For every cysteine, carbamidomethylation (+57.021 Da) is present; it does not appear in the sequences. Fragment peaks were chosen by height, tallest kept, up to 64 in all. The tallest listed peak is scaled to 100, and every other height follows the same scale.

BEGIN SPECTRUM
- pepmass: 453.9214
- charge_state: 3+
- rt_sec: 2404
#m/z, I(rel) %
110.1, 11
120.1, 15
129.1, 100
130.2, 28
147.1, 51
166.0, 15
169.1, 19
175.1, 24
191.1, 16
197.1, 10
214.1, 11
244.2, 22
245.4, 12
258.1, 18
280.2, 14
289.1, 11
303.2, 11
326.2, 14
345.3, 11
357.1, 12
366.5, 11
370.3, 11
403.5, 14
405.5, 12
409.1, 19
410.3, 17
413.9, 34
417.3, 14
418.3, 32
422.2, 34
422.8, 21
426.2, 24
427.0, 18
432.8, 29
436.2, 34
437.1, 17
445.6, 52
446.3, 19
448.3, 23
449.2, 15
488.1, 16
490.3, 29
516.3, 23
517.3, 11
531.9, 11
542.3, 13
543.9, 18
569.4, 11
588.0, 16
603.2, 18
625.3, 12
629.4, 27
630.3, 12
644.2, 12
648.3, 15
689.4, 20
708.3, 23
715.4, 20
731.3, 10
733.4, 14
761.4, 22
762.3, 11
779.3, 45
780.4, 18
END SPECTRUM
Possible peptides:
1. RGEM(+15.99)LQLVNKR, very high
Modified residues: oxidation on M4; Molecular formula: C56H102N20O17S; Error: -2.1 ppm; Protein match: MCG1035416 (mCG_1035416, A0ABJ3HKR0); Position in protein: 129-139; Protein's organism: Mus musculus; Precursor neutral mass: 1358.742 Da; Residues whose order the peaks leave open: R1-G2, E3-M4
Annotated peaks: [(175.1, "y1"), (303.2, "y2"), (417.3, "y3"), (516.3, "y4"), (629.4, "y5"), (436.2, "y7²⁺"), (214.1, "b2"), (490.3, "b4"), (603.2, "b5"), (731.3, "b6"), (422.8, "b7²⁺"), (326.2, "b3-NH3"), (413.9, "b7-H2O²⁺"), (129.1, "a1"), (517.3, "y4 iso1"), (630.3, "y5 iso1")]

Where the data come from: The sample was obtained from Mus musculus. Sample details: material: foetal testis; time: embryonic day 16.5; genotype: wild type; treatment: benzonase; extract: anti-HA immunoprecipitation. Digestion of the proteins employed trypsin. Acquired on Orbitrap Fusion Lumos with HCD. Fragment masses are of low resolution, good to about 0.5 m/z.